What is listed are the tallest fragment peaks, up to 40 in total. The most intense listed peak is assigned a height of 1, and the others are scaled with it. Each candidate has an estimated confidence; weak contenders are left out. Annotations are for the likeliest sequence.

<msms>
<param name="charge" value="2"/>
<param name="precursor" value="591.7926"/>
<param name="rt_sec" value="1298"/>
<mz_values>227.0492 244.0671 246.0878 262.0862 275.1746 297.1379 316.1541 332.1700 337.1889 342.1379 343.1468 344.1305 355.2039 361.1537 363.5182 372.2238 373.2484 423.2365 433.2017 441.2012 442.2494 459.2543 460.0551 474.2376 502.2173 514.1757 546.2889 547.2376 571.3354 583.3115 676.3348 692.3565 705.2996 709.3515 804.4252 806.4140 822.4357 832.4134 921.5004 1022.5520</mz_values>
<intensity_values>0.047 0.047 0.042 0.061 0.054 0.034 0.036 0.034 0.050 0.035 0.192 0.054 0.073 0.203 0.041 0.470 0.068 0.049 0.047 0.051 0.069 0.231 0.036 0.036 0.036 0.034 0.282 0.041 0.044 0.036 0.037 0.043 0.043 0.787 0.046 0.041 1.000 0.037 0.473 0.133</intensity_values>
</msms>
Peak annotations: [(262.09, "b2"), (275.17, "y2"), (343.15, "b3-H2O"), (361.15, "b3"), (372.22, "y3"), (459.25, "y4"), (474.24, "b4"), (546.29, "y5"), (709.35, "y6"), (804.43, "y7-H2O"), (822.44, "y7"), (921.50, "y8"), (1022.55, "y9")]
Peptide candidates:
#1 C[Carbamidomethyl]TVLYSSPQK (confidence 99%)
Modifications: carbamidomethylation on C1 | Molecular formula: C51H83N13O17S | Monoisotopic mass: 1181.5751 Da | Error: -3.7 ppm | Cleavages seen: 8 of 9 | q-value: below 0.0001 | Precursor neutral mass: 1181.571 Da | Residues whose order the peaks leave open: Q9-K10

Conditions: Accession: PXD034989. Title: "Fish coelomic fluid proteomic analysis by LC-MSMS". The sample was digested using trypsin. MS/MS acquired on timsTOF Pro.